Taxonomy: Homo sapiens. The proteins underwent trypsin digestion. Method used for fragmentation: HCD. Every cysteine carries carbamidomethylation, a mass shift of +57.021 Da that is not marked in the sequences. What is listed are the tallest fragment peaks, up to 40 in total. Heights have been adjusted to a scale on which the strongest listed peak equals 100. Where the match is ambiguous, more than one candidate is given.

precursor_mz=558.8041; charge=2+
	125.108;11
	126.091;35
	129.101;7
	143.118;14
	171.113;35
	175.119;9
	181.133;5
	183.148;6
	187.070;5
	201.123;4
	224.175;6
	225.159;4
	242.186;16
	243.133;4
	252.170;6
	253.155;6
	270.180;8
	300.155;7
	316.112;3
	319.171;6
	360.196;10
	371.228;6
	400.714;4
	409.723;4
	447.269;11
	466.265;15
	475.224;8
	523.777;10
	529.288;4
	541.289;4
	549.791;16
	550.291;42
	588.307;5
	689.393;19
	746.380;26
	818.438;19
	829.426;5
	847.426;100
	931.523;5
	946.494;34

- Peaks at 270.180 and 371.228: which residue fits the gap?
  For a gap of 101.048, the match is threonine (T), with residue mass 101.048.

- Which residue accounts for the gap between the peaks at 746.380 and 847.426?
  The gap amounts to 101.046; the matching residue is threonine (T) at residue mass 101.048.

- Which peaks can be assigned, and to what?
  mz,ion
175.119,y1 +R
360.196,y3 +AN
475.224,y4 +D
588.307,y5 +L
746.380,y7 +GT
847.426,y8 +T
946.494,y9 +V
171.113,b1 +(ac)-K
270.180,b2 +V
371.228,b3 +T
529.288,b5 +GT
829.426,y8-H2O
252.170,b2-H2O
253.155,b2-NH3
143.118,a1
242.186,a2
549.791,p-H2O^2
550.291,p-NH3^2
187.070,internal-DA
201.123,internal-VT
300.155,internal-LDA

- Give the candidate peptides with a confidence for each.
  (ac)-KVTGTLDANR (0.99)

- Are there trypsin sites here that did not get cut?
  1 missed: after K1.

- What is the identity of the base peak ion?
  m/z 847.426 = y8; the last 8 residues (TGTLDANR), charge 1+.

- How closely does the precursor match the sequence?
  The expected m/z is 558.8040, making the error +0.1 ppm.